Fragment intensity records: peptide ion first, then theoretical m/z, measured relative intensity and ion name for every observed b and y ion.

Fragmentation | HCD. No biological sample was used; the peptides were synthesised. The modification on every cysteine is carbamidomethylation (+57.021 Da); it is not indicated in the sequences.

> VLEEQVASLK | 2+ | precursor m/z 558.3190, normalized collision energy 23
147.113; 2 = y1
213.160; 42 = b2
260.197; 2 = y2
342.202; 8 = b3
347.229; 9 = y3
418.266; 10 = y4
452.243; 6 = y8^2
471.245; 2 = b4
508.785; 19 = y9^2
517.334; 6 = y5
599.304; 2 = b5
645.393; 9 = y6
698.372; 3 = b6
769.409; 4 = b7
774.436; 26 = y7
903.478; 100 = y8
1016.562; 13 = y9

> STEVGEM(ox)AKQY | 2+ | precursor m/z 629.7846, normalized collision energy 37
182.081; 52 = y1
189.087; 100 = b2
310.140; 37 = y2
318.130; 83 = b3
417.198; 6 = b4
438.235; 70 = y3
471.223; 3 = y8^2
474.219; 4 = b5
509.272; 27 = y4
539.248; 2 = b10^2
586.269; 4 = y10^2
603.262; 5 = b6
656.307; 22 = y5
750.297; 3 = b7
785.350; 5 = y6
842.371; 45 = y7
941.440; 16 = y8
1070.482; 4 = y9

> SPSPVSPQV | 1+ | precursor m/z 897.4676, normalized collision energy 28
185.092; 10 = b2
246.145; 7 = y2
272.124; 9 = b3
343.198; 100 = y3
369.177; 6 = b4
430.230; 50 = y4
468.245; 27 = b5
529.298; 1 = y5
555.277; 62 = b6
626.351; 67 = y6
652.330; 3 = b7
713.383; 15 = y7
780.389; 12 = b8
810.436; 4 = y8